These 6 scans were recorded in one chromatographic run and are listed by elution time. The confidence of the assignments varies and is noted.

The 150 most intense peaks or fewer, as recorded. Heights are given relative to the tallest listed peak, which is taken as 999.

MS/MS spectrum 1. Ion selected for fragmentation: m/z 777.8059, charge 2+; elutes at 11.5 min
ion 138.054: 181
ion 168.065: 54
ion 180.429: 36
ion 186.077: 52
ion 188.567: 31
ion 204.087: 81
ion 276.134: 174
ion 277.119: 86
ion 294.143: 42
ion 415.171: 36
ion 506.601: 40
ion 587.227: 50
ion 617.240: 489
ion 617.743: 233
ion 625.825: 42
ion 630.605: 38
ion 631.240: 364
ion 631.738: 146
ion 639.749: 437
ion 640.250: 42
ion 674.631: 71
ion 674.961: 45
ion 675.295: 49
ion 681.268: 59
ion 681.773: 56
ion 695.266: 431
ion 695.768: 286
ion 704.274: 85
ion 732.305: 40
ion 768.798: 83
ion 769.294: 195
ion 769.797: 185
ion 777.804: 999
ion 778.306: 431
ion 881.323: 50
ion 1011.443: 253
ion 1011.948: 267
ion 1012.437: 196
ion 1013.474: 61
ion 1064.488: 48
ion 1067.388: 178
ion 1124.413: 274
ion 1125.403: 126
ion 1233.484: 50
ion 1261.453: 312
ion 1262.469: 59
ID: SEC(cam)SRTC(cam)GEGHQF (90%)
Explained peaks:
y2+	294.143
b7+	881.323
b9+	1067.388
b10+	1124.413
b11+	1261.453
b11++	631.240
b12++	695.266
y2-H2O+	276.134
y2-NH3+	277.119
b6-NH3+	704.274
prec-H2O++	768.798
prec-NH3++	769.294
prec++	777.804
b11++ isotope	631.738
b12++ isotope	695.768
prec-NH3++ isotope	769.797
prec++ isotope	778.306

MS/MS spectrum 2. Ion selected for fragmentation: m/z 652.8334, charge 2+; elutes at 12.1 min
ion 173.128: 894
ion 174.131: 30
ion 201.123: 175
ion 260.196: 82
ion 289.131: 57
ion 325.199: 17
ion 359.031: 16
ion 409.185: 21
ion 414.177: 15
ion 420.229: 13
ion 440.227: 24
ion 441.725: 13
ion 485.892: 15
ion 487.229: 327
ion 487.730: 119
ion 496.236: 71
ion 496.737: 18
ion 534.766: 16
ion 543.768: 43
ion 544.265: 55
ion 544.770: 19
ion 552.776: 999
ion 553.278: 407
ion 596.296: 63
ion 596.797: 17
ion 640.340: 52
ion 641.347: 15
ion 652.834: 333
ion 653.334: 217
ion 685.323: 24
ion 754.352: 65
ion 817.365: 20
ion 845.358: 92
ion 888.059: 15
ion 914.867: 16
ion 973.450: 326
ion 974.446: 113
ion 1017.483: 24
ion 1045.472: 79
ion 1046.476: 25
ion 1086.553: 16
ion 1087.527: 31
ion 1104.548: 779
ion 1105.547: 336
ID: TVPARDGTSC(cam)KL (90%)
Explained peaks:
y2+	260.196
y3+	420.229
y10+	1104.548
y10++	552.776
b2+	201.123
b6+	640.340
b10+	1045.472
y10-NH3+	1087.527
y10-H2O++	543.768
y10-NH3++	544.265
a2+	173.128
a10+	1017.483
prec++	652.834
internal-C(cam)K	289.131
internal-PAR	325.199
internal-PARD	440.227
a2+ isotope	174.131
y10-NH3++ isotope	544.770
y10++ isotope	553.278
b6+ isotope	641.347
prec++ isotope	653.334
b10+ isotope	1046.476
y10+ isotope	1105.547

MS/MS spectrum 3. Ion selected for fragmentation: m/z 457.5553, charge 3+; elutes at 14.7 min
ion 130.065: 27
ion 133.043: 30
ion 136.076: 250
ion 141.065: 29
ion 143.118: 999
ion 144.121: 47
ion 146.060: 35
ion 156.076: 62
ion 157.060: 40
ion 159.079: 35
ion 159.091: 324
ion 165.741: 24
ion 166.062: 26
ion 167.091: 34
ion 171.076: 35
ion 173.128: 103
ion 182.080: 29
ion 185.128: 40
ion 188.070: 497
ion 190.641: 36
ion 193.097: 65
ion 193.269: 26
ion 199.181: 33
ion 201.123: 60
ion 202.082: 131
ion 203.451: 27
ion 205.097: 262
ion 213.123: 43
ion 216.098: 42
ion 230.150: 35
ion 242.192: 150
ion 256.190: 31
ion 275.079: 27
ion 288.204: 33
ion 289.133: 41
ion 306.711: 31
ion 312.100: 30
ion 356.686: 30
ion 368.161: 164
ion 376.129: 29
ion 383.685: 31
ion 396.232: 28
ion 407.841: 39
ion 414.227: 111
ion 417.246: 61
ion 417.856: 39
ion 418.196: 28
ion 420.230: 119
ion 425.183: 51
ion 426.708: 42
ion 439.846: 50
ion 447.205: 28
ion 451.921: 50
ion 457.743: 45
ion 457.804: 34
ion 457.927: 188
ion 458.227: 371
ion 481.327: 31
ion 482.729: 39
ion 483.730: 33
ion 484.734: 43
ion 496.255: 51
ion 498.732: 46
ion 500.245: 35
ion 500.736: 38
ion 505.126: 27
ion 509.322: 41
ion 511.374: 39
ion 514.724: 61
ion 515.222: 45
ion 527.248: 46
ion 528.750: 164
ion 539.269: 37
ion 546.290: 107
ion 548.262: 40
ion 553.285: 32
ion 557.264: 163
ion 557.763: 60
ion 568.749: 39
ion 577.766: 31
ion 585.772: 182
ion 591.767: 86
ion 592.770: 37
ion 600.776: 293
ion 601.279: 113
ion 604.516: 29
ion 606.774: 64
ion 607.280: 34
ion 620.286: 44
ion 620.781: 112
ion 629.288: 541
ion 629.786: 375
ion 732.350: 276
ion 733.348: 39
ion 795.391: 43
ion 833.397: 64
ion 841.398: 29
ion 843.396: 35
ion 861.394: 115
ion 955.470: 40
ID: LSNTNC(cam)K(cam)KYW (65%); alternatively LSNTNC(cam)KK(cam)YW (10%)
The fragments leave the site open.
Explained peaks (top candidate):
y1+	205.097
y2+	368.161
y3+	496.255
y5+	841.398
y7++	528.750
y8++	585.772
y9++	629.288
b2+	201.123
y9-H2O++	620.286
a2+	173.128
internal-TNC(cam)	376.129
immonium C(cam)	133.043
immonium Y	136.076
immonium W	159.091
y9++ isotope	629.786

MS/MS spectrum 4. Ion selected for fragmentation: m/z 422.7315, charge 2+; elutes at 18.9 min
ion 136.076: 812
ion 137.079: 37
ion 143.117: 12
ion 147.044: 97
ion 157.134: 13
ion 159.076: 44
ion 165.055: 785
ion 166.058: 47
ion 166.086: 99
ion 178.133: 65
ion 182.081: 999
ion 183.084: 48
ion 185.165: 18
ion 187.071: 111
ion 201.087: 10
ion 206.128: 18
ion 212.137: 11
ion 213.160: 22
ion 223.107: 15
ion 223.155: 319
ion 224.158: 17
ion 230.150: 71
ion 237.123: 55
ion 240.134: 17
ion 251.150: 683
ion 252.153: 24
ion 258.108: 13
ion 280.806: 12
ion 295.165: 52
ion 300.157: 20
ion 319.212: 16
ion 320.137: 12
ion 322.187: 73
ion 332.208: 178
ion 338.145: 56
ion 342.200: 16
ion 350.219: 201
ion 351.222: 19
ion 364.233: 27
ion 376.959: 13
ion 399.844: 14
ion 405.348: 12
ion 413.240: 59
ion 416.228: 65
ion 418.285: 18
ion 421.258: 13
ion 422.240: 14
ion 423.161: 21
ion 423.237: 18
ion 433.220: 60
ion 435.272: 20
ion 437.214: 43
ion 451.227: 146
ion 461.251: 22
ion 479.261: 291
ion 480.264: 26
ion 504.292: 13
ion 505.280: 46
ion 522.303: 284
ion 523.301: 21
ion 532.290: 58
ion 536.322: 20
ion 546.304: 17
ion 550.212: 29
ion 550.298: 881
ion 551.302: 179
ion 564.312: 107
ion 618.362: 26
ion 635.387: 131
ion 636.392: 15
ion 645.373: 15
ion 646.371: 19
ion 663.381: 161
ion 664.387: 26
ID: HLVEALY (99%)
Explained peaks:
y1+	182.081
y2+	295.165
b2+	251.150
b3+	350.219
b4+	479.261
b4++	240.134
b5+	550.298
b6+	663.381
b3-H2O+	332.208
b4-H2O+	461.251
b5-H2O+	532.290
b6-H2O+	645.373
a2+	223.155
a5+	522.303
a6+	635.387
internal-LV-CO	185.165
internal-EA	201.087
internal-LV	213.160
internal-VEA	300.157
internal-LVE	342.200
internal-LVEA	413.240
immonium Y	136.076
immonium Y isotope	137.079
y1+ isotope	183.084
a2+ isotope	224.158
b2+ isotope	252.153
b3+ isotope	351.222
b4+ isotope	480.264
b5+ isotope	551.302
a6+ isotope	636.392
b6+ isotope	664.387

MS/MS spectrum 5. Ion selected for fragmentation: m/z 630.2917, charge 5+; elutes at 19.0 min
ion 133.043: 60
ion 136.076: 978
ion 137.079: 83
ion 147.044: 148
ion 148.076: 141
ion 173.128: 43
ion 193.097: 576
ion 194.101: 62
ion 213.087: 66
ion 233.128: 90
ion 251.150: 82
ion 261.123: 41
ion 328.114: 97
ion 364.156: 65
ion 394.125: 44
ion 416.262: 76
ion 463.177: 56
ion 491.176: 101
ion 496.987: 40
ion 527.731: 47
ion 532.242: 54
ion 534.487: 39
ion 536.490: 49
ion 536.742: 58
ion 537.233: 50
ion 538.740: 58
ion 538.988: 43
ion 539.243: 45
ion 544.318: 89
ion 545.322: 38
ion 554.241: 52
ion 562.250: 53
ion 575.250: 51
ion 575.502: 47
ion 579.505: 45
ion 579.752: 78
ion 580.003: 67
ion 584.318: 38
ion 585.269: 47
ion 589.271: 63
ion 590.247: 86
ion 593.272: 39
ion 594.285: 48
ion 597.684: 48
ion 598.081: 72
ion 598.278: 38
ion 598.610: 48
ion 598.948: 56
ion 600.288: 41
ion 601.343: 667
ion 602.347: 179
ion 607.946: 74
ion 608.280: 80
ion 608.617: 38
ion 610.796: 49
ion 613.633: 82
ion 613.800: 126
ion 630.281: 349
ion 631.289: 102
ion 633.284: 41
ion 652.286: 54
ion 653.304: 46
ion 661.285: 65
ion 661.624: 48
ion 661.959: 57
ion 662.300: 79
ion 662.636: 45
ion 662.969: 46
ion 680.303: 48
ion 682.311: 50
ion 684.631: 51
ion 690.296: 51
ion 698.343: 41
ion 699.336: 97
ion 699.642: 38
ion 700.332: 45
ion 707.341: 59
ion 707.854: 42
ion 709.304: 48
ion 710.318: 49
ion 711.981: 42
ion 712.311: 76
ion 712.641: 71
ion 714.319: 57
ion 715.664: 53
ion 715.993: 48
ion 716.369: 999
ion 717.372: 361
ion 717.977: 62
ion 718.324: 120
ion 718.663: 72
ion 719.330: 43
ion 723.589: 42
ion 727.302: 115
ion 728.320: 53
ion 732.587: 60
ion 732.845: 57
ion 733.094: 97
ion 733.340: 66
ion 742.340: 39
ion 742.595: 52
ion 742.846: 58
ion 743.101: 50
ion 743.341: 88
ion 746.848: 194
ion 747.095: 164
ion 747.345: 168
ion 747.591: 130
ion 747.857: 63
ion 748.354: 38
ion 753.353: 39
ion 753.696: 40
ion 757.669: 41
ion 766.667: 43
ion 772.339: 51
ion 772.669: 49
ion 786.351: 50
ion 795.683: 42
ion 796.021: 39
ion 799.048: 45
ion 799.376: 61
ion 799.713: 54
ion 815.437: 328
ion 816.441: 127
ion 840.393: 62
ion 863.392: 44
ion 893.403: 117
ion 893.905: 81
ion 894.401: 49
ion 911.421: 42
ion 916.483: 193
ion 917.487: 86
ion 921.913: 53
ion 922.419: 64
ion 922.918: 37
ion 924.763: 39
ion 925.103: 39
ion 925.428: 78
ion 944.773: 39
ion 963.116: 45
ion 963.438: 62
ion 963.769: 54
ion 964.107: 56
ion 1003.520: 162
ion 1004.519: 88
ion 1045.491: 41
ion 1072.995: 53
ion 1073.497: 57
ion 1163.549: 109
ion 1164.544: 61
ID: YPDDYVHISSK(cam)PC(cam)DLHC(cam)STVDGQRQL (30%); alternatively YPDDYVHISSKPC(cam)DLH(cam)C(cam)STVDGQRQL (25%); alternatively YPDDYVHISSKPC(cam)D(cam)LHC(cam)STVDGQRQL (15%)
The fragments leave the site open.
Explained peaks (top candidate):
y3+	416.262
y4+	544.318
y5+	601.343
y6+	716.369
y7+	815.437
y8+	916.483
y9+	1003.520
y10+	1163.549
y12++	707.341
y15++	893.403
y18++	1072.995
y18+++	715.664
y19+++	753.353
y20+++	799.048
y23+++	924.763
y24+++	963.116
b2+	261.123
b4+	491.176
b16+++	662.300
b24+++	963.438
y5-NH3+	584.318
y6-NH3+	699.336
y12-H2O++	698.343
b9-H2O++	536.742
a2+	233.128
internal-PD	213.087
internal-HI	251.150
internal-PDD	328.114
internal-DDY	394.125
internal-PDDYV	590.247
internal-PDDYVH	727.302
immonium C(cam)	133.043
immonium Y	136.076
immonium Y isotope	137.079
y4+ isotope	545.322
y5+ isotope	602.347
b16+++ isotope	662.636
b16+++ 2nd isotope	662.969
y18+++ isotope	715.993
y6+ isotope	717.372
y20+++ isotope	799.376
y20+++ 2nd isotope	799.713
y7+ isotope	816.441
y15++ isotope	893.905
y15++ 2nd isotope	894.401
y8+ isotope	917.487
y23+++ isotope	925.103
b24+++ isotope	963.769
b24+++ 2nd isotope	964.107
y9+ isotope	1004.519
y18++ isotope	1073.497
y10+ isotope	1164.544

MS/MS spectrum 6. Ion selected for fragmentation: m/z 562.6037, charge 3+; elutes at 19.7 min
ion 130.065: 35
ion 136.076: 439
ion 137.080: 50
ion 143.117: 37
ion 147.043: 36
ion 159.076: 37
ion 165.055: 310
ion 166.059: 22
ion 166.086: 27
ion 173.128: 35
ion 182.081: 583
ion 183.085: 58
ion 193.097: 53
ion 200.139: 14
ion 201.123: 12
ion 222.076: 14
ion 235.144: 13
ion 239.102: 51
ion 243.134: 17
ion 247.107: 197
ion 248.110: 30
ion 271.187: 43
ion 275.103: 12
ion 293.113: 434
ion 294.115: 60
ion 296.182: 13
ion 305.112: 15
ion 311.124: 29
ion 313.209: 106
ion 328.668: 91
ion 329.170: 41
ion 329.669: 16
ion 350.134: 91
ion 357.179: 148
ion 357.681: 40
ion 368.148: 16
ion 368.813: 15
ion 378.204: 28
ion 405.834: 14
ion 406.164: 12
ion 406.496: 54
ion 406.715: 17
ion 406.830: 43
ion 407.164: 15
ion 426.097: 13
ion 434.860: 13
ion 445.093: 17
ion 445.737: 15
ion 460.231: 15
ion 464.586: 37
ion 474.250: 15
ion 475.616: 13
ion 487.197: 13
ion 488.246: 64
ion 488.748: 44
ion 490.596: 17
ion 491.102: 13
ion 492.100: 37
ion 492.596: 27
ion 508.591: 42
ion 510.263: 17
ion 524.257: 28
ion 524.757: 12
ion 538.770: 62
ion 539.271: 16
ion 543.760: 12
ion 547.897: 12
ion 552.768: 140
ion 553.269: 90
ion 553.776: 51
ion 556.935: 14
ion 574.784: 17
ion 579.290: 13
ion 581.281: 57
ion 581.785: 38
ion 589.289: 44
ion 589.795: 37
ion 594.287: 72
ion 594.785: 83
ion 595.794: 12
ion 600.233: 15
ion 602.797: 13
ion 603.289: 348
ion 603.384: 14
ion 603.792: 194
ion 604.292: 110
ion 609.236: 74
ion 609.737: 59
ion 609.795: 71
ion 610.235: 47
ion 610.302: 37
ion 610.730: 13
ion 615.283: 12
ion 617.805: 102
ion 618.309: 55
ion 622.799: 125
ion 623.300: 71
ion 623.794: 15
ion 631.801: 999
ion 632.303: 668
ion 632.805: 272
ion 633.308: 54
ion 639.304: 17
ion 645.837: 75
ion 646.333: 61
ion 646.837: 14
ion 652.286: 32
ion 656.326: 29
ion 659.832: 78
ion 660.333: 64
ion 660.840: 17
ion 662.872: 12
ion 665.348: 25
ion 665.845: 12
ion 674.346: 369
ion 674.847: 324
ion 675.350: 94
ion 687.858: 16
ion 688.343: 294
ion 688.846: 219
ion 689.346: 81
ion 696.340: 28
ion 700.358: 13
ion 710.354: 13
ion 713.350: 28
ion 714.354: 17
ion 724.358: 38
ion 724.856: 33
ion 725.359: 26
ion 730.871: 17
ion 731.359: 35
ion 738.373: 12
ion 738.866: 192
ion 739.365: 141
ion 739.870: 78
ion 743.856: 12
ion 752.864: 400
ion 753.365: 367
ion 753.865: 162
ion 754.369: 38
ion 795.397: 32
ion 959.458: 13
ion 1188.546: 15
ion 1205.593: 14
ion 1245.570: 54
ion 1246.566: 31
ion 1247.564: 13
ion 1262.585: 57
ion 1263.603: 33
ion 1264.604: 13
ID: RRPM(cam)DVYETGIEY (30%); alternatively RRPMD(cam)VYETGIEY (30%)
The fragments leave the site open.
Explained peaks (top candidate):
y1+	182.081
y2+	311.124
b2+	313.209
b5+	713.350
b5++	357.179
b6++	406.715
b7++	488.246
b8++	552.768
b9++	603.289
b10+	1262.585
b10++	631.801
b11++	688.343
b12++	752.864
y2-H2O+	293.113
b2-NH3+	296.182
b6-NH3+	795.397
b8-H2O++	543.760
b9-NH3+	1188.546
b9-H2O++	594.287
b10-NH3+	1245.570
b10-H2O++	622.799
b12-H2O++	743.856
internal-TG	159.076
internal-IE	243.134
immonium Y	136.076
immonium Y isotope	137.080
y1+ isotope	183.085
y2-H2O+ isotope	294.115
b5++ isotope	357.681
b7++ isotope	488.748
b8++ isotope	553.269
b9-H2O++ isotope	594.785
b9++ isotope	603.792
b9++ 2nd isotope	604.292
b10-H2O++ isotope	623.300
b10++ isotope	632.303
b10++ 2nd isotope	632.805
b10++ 3rd isotope	633.308
b11++ isotope	688.846
b11++ 2nd isotope	689.346
b5+ isotope	714.354
b12++ isotope	753.365
b12++ 2nd isotope	753.865
b12++ 3rd isotope	754.369
b10-NH3+ isotope	1246.566
b10-NH3+ 2nd isotope	1247.564

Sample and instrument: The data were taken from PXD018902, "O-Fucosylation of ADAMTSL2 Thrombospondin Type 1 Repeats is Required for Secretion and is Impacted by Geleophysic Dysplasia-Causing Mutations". Sample species: Mus musculus. Protease: chymotrypsin. Note that the data were acquired on Q Exactive with HCD fragmentation.